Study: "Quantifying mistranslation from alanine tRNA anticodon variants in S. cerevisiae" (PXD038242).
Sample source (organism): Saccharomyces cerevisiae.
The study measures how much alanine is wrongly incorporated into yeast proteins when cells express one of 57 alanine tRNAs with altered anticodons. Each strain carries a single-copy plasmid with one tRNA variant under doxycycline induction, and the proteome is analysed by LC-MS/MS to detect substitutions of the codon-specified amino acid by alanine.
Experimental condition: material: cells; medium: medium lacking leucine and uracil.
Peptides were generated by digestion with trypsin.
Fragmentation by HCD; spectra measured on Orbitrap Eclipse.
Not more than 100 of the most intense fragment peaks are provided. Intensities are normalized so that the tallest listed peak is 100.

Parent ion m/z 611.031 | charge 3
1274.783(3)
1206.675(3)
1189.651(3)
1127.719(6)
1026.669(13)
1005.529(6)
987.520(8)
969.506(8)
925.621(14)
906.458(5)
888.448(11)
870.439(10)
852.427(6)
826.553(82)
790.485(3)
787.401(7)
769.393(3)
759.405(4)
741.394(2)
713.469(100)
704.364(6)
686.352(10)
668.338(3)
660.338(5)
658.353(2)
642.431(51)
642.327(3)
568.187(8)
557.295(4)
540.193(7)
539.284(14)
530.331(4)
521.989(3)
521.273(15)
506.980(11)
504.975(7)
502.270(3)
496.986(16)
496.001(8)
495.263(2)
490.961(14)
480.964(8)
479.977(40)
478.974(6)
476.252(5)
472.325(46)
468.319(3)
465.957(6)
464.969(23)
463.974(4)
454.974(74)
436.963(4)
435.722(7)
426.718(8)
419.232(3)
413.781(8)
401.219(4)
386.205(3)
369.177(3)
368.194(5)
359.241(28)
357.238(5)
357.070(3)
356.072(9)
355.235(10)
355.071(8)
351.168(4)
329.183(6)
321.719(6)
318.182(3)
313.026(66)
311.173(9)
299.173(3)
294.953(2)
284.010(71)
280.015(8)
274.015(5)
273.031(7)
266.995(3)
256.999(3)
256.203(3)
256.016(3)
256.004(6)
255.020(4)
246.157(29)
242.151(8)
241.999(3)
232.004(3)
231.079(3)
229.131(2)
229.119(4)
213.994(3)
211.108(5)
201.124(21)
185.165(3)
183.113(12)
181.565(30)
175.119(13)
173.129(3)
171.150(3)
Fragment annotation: 175.119 is y1; 201.124 is a2; 211.108 is b2-H2O; 229.119 is b2; 229.131 is y2-NH3; 242.151 is int AK(ac); 246.157 is y2; 311.173 is int GTK(ac)-H2O; 318.182 is int K(ac)F; 321.719 is y5++; 329.183 is int GTK(ac); 355.235 is int LAK(ac); 357.238 is y6++; 359.241 is y3; 369.177 is b4-H2O; 401.219 is int TK(ac)F-H2O; 413.781 is y7++; 419.232 is int TK(ac)F; 468.319 is int LAK(ac)I; 472.325 is y4; 476.252 is int GTK(ac)F; 539.284 is b5-H2O; 557.295 is b5; 642.431 is y5; 686.352 is b6-H2O; 704.364 is b6; 713.469 is y6; 787.401 is b7-H2O; 826.553 is y7; 888.448 is b8-H2O; 906.458 is b8; 925.621 is y8; 987.520 is b9-H2O; 1005.529 is b9; 1026.669 is y9; 1127.719 is y10; 1189.651 is b11; 1274.783 is y11
Peptide call: EVGTK(ac)FTTVLAK(ac)ILAR [90%]
Modified residues: acetylation on K5 and acetylation on K12
Chemical formula: C84H143N21O24
Calculated mass: 1830.0615 Da
From protein: Proteasome component ECM29 (ECM29, P38737)
Position in protein: 1242-1257
Species: Saccharomyces cerevisiae